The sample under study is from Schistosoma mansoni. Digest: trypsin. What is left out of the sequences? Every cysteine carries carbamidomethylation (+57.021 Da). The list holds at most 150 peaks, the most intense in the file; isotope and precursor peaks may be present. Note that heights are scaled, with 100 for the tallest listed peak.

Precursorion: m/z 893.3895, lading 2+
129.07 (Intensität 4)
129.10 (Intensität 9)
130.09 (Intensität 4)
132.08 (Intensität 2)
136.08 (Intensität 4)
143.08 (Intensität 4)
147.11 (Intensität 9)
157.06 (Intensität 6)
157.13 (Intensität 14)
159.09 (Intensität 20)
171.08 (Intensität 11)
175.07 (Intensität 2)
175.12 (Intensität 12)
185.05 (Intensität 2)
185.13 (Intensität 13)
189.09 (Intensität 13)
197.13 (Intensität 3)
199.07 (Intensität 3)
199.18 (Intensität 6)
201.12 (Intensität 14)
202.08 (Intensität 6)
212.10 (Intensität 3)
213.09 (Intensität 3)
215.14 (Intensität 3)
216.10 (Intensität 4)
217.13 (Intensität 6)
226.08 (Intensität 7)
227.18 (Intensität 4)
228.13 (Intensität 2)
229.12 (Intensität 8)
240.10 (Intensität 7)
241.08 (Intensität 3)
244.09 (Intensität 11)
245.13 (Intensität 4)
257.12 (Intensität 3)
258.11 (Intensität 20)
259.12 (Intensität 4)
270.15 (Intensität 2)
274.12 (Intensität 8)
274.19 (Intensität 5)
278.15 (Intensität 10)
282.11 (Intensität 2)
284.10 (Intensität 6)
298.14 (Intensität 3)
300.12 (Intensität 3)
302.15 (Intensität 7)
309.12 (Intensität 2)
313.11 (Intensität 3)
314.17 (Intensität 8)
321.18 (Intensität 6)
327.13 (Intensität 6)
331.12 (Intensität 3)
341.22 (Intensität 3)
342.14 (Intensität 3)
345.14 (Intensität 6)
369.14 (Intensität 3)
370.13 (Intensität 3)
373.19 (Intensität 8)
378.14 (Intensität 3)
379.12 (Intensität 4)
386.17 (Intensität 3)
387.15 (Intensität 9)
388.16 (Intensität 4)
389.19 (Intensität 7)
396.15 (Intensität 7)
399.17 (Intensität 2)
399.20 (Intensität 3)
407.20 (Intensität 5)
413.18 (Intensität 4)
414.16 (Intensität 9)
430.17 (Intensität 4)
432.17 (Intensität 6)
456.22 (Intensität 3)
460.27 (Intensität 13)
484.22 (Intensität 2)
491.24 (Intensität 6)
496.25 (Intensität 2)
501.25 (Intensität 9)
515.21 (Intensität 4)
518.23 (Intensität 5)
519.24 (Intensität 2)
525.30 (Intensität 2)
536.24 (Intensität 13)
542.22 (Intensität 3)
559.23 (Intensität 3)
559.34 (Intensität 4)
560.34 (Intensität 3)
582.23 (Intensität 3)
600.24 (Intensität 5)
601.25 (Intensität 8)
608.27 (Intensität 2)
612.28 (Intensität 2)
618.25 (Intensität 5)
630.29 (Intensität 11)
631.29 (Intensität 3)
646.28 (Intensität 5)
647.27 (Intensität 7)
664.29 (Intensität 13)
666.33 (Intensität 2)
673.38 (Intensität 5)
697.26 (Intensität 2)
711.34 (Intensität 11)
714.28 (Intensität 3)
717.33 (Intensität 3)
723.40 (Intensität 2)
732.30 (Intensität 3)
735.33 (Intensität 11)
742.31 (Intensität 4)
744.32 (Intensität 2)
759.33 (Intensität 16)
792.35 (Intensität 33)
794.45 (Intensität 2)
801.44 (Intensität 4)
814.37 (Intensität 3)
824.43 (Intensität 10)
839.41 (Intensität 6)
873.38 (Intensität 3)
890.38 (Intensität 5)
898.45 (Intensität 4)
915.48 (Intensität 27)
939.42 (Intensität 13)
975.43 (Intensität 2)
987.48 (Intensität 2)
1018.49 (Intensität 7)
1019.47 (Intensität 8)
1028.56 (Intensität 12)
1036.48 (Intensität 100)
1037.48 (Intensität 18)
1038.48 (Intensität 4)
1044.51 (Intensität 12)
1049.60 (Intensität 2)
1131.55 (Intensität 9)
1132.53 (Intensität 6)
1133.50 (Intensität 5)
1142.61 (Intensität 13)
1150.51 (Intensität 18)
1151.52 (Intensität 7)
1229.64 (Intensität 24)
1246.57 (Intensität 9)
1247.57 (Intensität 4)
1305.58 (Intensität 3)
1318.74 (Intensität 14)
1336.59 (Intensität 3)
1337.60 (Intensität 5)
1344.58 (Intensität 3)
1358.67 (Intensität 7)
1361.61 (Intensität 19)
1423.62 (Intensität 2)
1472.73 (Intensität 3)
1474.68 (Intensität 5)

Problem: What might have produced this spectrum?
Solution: STSSSWNPFGAQEEMK [near certain]

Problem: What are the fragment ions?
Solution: y1 at 147.11 | y2 at 278.15 | y3 at 407.20 | y4 at 536.24 | y5 at 664.29 | y6 at 735.33 | y7 at 792.35 | y8 at 939.42 | y9 at 1036.48 | y10 at 1150.51 | y11 at 1336.59 | y12 at 1423.62 | b2 at 189.09 | y1-H2O at 129.10 | y1-NH3 at 130.09 | y3-H2O at 389.19 | y4-H2O at 518.23 | y5-H2O at 646.28 | y5-NH3 at 647.27 | y10-NH3 at 1133.50 | b2-H2O at 171.08 | b3-H2O at 258.11 | b4-H2O at 345.14 | b5-H2O at 432.17 | b6-H2O at 618.25 | b7-H2O at 732.30 | internal GA at 129.07 | internal SS-H2O at 157.06 | internal SS at 175.07 | internal NP at 212.10 | internal PF-CO at 217.13 | internal PF at 245.13 | internal GAQ at 257.12 | internal SW at 274.12 | internal PFG at 302.15 | internal QEE-H2O at 369.14 | internal PFGA at 373.19 | internal GAQE at 386.17 | internal QEE at 387.15 | internal SWN at 388.16 | internal PFGAQ at 501.25 | internal PFGAQE at 630.29 | imm(W) at 159.09 | internal PFGAQE 13C at 631.29 | y9 13C at 1037.48 | y9 13C2 at 1038.48 | y10 13C at 1151.52

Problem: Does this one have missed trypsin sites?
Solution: None.

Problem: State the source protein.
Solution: Serpin, putative (G4LYU6), residues 75 to 90 (other genes whose proteins hold it: 1).

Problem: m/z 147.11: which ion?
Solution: The ion y1 gives the peak at m/z 147.11; it corresponds to the last residue (K), charge 1+.

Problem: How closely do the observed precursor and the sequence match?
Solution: The m/z calculates to 893.3911, so the error is -1.7 ppm.